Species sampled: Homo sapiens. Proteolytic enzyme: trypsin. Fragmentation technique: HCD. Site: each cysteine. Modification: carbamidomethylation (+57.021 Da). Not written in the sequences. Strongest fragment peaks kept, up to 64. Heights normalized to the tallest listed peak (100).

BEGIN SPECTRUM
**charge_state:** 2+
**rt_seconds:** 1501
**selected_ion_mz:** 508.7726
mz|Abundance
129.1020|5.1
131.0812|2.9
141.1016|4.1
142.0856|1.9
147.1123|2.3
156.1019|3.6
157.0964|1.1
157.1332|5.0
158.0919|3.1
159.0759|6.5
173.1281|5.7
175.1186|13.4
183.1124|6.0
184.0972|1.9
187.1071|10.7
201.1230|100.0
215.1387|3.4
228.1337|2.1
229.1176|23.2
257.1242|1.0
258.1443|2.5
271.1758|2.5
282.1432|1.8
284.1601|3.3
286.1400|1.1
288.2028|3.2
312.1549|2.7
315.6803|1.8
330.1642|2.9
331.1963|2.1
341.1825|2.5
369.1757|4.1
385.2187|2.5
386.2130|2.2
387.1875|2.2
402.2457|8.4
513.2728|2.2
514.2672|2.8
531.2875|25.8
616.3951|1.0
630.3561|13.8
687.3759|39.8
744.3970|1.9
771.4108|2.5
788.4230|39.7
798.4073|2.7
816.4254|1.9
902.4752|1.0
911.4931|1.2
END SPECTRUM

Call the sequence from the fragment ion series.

The neutral mass of the precursor (m/z 508.7726, 2+) is 1015.531 Da.

Series: y; read from: C-terminus; start: water plus a proton (19.018):
y1 175.1186: +156.1008 = R
y2 288.2028: +113.0842 = L/I
y3 402.2457: +114.0429 = N
y4 531.2875: +129.0418 = perhaps E
y5 630.3561: +99.0686 = V
y6 687.3759: +57.0198 = G
y7 788.4230: +101.0471 = T
Last y -> MH+ (whole peptide): 228.11 = a gap, perhaps D + L/I, or E + V

Series: b; read from: N-terminus; start: a proton (1.007):
b2 229.1176: +228.1103 = a gap, perhaps D + L/I, or E + V, or M + P
b3 330.1642: +101.0466 = T
b4 387.1875: +57.0233 = G

Sequence with mass gaps: <228.1103>TGV<129.0418>NLR. L = Leu or Ile.

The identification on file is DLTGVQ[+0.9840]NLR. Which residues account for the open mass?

Gap 228.1103 -> DL (228.111)
Gap 129.0418 -> Q[+0.9840] (129.043)
Calculated mass 1015.530 Da; observed 1015.531 Da.

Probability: 98%
Annotation:
| m/z | ion |
|---|---|
| 129.1020 | internal-GV-CO |
| 131.0812 | internal-TG-CO |
| 157.0964 | internal-GV |
| 158.0919 | y1-NH3 |
| 159.0759 | internal-TG |
| 175.1186 | y1 |
| 201.1230 | a2 |
| 215.1387 | internal-LT |
| 228.1337 | internal-NL |
| 229.1176 | b2 |
| 258.1443 | internal-TGV |
| 271.1758 | y2-NH3 |
| 286.1400 | internal-GVQ[+0.9840] |
| 288.2028 | y2 |
| 312.1549 | b3-H2O |
| 315.6803 | y5++ |
| 330.1642 | b3 |
| 369.1757 | b4-H2O |
| 385.2187 | y3-NH3 |
| 387.1875 | b4 |
| 402.2457 | y3 |
| 531.2875 | y4 |
| 630.3561 | y5 |
| 687.3759 | y6 |
| 788.4230 | y7 |